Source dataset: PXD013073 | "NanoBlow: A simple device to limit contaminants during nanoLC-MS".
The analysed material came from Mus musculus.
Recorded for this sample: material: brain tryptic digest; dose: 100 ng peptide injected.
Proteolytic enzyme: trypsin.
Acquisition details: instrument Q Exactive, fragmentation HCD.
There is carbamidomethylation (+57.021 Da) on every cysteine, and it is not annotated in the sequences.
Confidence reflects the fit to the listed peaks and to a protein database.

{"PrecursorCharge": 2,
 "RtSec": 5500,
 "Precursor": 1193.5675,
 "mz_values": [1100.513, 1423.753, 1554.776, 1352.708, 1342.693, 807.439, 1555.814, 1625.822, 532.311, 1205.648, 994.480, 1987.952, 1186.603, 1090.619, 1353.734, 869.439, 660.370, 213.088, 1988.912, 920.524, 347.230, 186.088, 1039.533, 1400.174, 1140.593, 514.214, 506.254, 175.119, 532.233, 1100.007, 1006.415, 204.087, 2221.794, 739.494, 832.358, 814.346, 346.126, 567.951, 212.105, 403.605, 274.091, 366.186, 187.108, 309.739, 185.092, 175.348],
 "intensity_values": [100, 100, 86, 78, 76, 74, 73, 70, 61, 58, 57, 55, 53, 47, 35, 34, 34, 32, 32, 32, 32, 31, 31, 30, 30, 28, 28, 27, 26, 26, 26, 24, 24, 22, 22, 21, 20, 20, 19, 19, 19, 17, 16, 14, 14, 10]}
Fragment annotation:
347.230 → y3
532.311 → y5
660.370 → y6
807.439 → y7
920.524 → y8
1090.619 → y10
1205.648 → y11
1352.708 → y12
1423.753 → y13
1554.776 → y14
1625.822 → y15
1100.513 → y20 2+
187.108 → b2
532.233 → b5
832.358 → b8
514.214 → b5-H2O
814.346 → b8-H2O
186.088 → internal QG
346.126 → internal DET
First choice: SVDETTQAMAFDGIIFQGQSLK, 0.90
Mods: none
Chemical formula: C104H164N26O36S
Calculated monoisotopic mass: 2385.1522 Da
Precursor mass error: -13.3 ppm
Intensity explained: 52%
Protein: Splicing factor U2AF 65 kDa subunit (U2af2, P26369)
Location: 204-225
Organism: Mus musculus
Precursor neutral mass: 2385.120 Da
Order taken from the database: S1-V2, D3-T5, T6-Q7, G13-I14, G18-Q19, S20-K22